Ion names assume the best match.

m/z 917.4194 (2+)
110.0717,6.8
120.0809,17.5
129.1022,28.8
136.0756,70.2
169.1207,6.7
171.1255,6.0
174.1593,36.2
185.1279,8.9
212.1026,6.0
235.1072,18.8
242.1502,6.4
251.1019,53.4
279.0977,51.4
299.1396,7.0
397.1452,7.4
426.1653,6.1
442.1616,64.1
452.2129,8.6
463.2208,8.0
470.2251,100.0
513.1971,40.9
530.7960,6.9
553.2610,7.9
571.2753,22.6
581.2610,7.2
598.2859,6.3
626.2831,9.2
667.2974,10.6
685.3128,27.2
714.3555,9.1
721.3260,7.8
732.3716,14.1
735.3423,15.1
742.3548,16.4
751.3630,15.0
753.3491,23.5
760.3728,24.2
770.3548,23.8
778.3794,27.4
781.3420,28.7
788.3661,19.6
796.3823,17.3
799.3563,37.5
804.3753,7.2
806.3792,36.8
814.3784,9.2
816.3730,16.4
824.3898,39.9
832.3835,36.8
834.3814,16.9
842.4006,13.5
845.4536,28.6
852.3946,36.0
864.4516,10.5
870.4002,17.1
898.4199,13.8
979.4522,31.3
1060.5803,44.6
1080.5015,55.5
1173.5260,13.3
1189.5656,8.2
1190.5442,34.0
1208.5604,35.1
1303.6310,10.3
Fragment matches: 470.23 y4 | 571.28 y5 | 685.31 y6 | 832.38 y7 | 979.45 y8 | 1080.50 y9 | 1208.56 y10 | 778.38 y13(2+) | 279.10 b2 | 442.16 b3 | 513.20 b4 | 626.28 b5 | 129.10 y1-H2O | 452.21 y4-H2O | 553.26 y5-H2O | 814.38 y7-H2O | 1190.54 y10-H2O | 1303.63 y11-H2O | 251.10 a2 | 598.29 a5 | 185.13 int. AL | 235.11 int. YA | 242.15 int. LQ | 120.08 imm F | 136.08 imm Y
Call: DYYALQTFFNTPN[Ammonia-loss]EK, 70%
Measured neutral mass: 1832.824 Da

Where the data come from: Digestion was done with trypsin.